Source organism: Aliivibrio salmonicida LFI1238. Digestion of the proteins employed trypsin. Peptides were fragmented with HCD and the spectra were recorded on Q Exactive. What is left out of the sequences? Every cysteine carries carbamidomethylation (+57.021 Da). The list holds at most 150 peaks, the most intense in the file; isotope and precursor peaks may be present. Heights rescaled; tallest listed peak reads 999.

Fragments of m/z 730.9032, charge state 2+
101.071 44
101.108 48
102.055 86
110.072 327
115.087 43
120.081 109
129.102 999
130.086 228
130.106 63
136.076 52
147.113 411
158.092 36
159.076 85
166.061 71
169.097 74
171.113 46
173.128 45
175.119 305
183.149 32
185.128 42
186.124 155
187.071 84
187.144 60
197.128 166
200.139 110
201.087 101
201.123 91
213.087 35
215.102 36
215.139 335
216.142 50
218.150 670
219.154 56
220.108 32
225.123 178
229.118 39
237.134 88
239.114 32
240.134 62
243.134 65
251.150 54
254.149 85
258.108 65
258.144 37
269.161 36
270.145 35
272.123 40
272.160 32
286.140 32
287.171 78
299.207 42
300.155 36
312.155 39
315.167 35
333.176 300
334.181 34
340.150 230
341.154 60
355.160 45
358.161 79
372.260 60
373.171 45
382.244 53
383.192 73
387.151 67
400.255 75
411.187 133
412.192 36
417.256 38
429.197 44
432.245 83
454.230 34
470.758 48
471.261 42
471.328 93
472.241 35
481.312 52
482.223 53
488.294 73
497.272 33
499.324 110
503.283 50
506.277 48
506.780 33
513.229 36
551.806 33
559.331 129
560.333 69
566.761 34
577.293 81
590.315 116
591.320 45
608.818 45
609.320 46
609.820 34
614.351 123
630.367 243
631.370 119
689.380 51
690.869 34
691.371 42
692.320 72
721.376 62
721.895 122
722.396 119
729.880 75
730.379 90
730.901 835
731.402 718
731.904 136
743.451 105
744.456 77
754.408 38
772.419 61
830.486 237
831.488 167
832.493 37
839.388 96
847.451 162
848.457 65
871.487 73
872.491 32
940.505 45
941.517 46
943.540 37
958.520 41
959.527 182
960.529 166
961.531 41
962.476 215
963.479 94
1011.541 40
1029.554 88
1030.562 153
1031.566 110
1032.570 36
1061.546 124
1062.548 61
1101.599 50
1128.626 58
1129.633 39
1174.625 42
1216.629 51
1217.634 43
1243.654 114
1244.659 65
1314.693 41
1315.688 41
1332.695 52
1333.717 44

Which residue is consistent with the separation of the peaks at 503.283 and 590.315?
The residue mass of serine (S) is 87.032, which matches the gap of 87.032.

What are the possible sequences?
- KGTLVN(+0.98)GTVSAVDAK (prob. 0.99)

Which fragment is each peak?
129.102: y1-H2O
730.901: parent²⁺
731.402: parent²⁺ isotope
218.150: y2
147.113: y1
333.176: y3
130.086: y1-NH3
962.476: y10
847.451: y9
186.124: b2
731.904: parent²⁺ 2nd isotope
1061.546: y11
614.351: b6
721.895: parent-H2O²⁺
722.396: parent-H2O²⁺ isotope
590.315: y6
1243.654: b13
499.324: b5
200.139: y2-H2O
963.479: y10 isotope
471.328: a5
201.123: y2-NH3
1029.554: b11
254.149: int(GTL-H2O)
432.245: y4
287.171: b3
400.255: b4
169.097: b2-NH3
871.487: b9
1244.659: b13 isotope
848.457: y9 isotope
130.106: y1-H2O isotope
240.134: int(GTV-H2O)
772.419: b8
1062.548: y11 isotope
372.260: a4
1128.626: b12
219.154: y2 isotope
382.244: b4-H2O
481.312: b5-H2O
1332.695: y14
689.380: y7
503.283: y5
506.277: b11-H2O²⁺
101.108: a1
470.758: b10-H2O²⁺
591.320: y6 isotope
373.171: int(VN(+0.98)GT)
940.505: b10-H2O
1174.625: y12
471.261: b10-H2O²⁺ isotope
1314.693: b14
958.520: b10
1315.688: b14 isotope
272.123: int(VN(+0.98)G)
1011.541: b11-H2O
1129.633: b12 isotope
754.408: b8-H2O
258.144: int(GTV)
269.161: b3-H2O
270.145: b3-NH3
315.167: y3-H2O
334.181: y3 isotope
506.780: b11-H2O²⁺ isotope
872.491: b9 isotope
272.160: int(GTL)
286.140: int(AVD)

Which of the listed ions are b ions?
b2, b3, b4, b5, b6, b8, b9, b10, b11, b12, b13 and b14.

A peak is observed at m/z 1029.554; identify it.
Ion b11 is the peak at m/z 1029.554: the first 11 residues (KGTLVNGTVSA), charge 1+.